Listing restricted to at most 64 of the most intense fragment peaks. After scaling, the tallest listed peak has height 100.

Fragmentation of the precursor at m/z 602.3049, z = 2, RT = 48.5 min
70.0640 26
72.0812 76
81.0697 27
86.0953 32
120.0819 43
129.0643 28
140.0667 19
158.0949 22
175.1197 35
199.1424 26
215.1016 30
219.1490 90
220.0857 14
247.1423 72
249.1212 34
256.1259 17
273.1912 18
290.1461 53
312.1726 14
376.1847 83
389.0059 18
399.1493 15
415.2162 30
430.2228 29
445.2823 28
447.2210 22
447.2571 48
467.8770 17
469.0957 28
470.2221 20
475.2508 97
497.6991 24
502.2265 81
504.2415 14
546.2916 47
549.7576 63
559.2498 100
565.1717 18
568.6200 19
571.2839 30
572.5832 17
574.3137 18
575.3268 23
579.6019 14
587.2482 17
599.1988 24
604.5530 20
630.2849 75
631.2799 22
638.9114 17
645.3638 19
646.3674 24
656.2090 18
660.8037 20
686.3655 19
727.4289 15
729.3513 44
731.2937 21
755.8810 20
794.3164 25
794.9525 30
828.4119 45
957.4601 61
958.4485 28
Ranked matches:
1) VFEVVAGPDDR, 0.99
Precursor error: +1.7 ppm
Explained intensity: 54%
Cleavages seen: 8 of 10
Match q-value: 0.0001
Order not shown by the fragments: V1-F2, P8-D9
Fragment ions:
70.0640 26 Imm-P
72.0812 76 Imm-V
81.0697 27 ?
86.0953 32 ?
120.0819 43 Imm-F
129.0643 28 internal AG
140.0667 19 ?
158.0949 22 y1-NH3
175.1197 35 y1
199.1424 26 internal VV
215.1016 30 ?
219.1490 90 a2
220.0857 14 ?
247.1423 72 b2
249.1212 34 ?
256.1259 17 ?
273.1912 18 ?
290.1461 53 y2
312.1726 14 ?
376.1847 83 b3
389.0059 18 ?
399.1493 15 ?
415.2162 30 ?
430.2228 29 ?
445.2823 28 ?
447.2210 22 ?
447.2571 48 a4
467.8770 17 ?
469.0957 28 ?
470.2221 20 y9-H2O^2+
475.2508 97 b4
497.6991 24 ?
502.2265 81 y4
504.2415 14 ?
546.2916 47 ?
549.7576 63 ?
559.2498 100 y5
565.1717 18 ?
568.6200 19 ?
571.2839 30 ?
572.5832 17 ?
574.3137 18 b5
575.3268 23 ?
579.6019 14 ?
587.2482 17 ?
599.1988 24 ?
604.5530 20 ?
630.2849 75 y6
631.2799 22 ?
638.9114 17 ?
645.3638 19 b6
646.3674 24 ?
656.2090 18 ?
660.8037 20 ?
686.3655 19 ?
727.4289 15 ?
729.3513 44 y7
731.2937 21 ?
755.8810 20 ?
794.3164 25 ?
794.9525 30 ?
828.4119 45 y8
957.4601 61 y9
958.4485 28 ?

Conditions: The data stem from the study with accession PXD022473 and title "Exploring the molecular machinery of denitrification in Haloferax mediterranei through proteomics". Taxon: Haloferax mediterranei ATCC 33500. Sample conditions: strain: R-4 (ATCC 33500); material: membrane fraction (detergent micelles); genotype: wild type; treatment: anaerobic with 50 mM nitrate (denitrifying); time: 6 days anaerobic incubation; medium: 20% salt water with 0.5% yeast extract; extract: Triton X-100 solubilised membrane proteins; method: reversed-phase peptide LC, positive ESI QTOF, Auto MS/MS. Cleaved with trypsin. How were the ions fragmented? By CID.